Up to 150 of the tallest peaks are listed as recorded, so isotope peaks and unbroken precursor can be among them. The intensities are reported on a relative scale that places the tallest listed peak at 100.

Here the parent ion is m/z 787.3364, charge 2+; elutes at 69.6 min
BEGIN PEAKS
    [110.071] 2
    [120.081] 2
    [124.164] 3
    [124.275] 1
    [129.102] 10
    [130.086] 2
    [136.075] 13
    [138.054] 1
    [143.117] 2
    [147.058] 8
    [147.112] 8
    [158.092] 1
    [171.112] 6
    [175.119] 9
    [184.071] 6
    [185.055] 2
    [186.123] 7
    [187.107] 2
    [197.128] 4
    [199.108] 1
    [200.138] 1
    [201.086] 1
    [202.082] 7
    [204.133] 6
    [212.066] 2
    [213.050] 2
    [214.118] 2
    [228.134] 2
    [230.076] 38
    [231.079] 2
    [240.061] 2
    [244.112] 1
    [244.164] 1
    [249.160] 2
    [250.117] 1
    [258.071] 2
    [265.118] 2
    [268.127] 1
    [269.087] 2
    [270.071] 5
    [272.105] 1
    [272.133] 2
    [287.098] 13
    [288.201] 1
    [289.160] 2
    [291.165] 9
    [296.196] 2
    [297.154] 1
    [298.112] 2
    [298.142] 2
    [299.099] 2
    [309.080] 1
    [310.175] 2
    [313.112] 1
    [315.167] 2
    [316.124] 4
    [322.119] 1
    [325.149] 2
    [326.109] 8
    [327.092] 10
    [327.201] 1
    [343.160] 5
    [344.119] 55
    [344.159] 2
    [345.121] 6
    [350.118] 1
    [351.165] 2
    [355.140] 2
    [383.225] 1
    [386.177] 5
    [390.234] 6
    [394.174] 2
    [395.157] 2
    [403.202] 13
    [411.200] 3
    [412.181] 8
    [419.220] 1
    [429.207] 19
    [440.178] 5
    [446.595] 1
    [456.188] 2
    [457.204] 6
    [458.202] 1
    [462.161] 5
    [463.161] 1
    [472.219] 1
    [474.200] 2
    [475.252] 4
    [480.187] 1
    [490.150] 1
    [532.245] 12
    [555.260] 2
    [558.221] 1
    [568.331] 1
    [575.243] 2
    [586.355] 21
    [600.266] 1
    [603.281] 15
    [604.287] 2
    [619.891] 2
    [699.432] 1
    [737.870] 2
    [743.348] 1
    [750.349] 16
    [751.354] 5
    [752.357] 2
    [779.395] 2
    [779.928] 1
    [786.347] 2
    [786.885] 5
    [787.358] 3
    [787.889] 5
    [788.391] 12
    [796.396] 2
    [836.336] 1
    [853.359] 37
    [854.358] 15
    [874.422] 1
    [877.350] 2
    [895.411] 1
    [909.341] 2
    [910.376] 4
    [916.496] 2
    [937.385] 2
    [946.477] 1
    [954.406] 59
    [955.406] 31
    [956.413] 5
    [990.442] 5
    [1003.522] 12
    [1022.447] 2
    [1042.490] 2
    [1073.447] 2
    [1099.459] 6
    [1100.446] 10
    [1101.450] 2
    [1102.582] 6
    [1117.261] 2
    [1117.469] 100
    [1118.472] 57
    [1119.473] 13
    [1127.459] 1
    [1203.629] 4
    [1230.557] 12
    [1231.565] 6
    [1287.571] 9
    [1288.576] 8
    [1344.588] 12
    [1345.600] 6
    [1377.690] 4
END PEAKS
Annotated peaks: 120.081 is imm F | 136.075 is imm Y | 143.117 is int(GI-CO) | 158.092 is y1-NH3 | 171.112 is int(GI) | 175.119 is y1 | 201.086 is int(AE) | 202.082 is a2 | 212.066 is b2-H2O | 213.050 is b2-NH3 | 228.134 is int(GGI) | 230.076 is b2 | 231.079 is b2 isotope | 265.118 is int(YT) | 269.087 is b3-H2O | 270.071 is b3-NH3 | 272.133 is y2-NH3 | 287.098 is b3 | 289.160 is y2 | 316.124 is a4 | 322.119 is int(CFA) | 326.109 is b4-H2O | 327.092 is b4-NH3 | 343.160 is int(DGGI) | 344.119 is b4 | 345.121 is b4 isotope | 386.177 is y3-NH3 | 403.202 is y3 | 429.207 is a5 | 440.178 is b5-NH3 | 457.204 is b5 | 532.245 is y4 | 603.281 is y5 | 604.287 is y5 isotope | 750.349 is y6 | 751.354 is y6 isotope | 752.357 is y6 2nd isotope | 836.336 is y7-NH3 | 853.359 is y7 | 854.358 is y7 isotope | 937.385 is y8-NH3 | 954.406 is y8 | 955.406 is y8 isotope | 956.413 is y8 2nd isotope | 1099.459 is y9-H2O | 1100.446 is y9-NH3 | 1101.450 is y9-NH3 isotope | 1117.469 is y9 | 1118.472 is y9 isotope | 1119.473 is y9 2nd isotope | 1230.557 is y10 | 1231.565 is y10 isotope | 1287.571 is y11 | 1288.576 is y11 isotope | 1344.588 is y12 | 1345.600 is y12 isotope
Matches:
1. NDGGIYTCFAENNR	very strong, 99%
Mods: none; Mass error: -2.8 ppm; Intensity explained: 71%; Bond coverage: 12 of 13; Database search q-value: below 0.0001; From protein: Contactin-1 (CNTN1, Q12860); Residues: 477-490; Stretches of unproven order: N1-D2

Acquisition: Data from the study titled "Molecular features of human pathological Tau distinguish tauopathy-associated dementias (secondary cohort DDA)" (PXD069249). Derived from Homo sapiens. Sample details: material: brain tissue, Brodmann area 39; extract: sarkosyl-insoluble fraction; clinical group: progressive supranuclear palsy. Enzyme: trypsin. Setup: Q Exactive HF, HCD.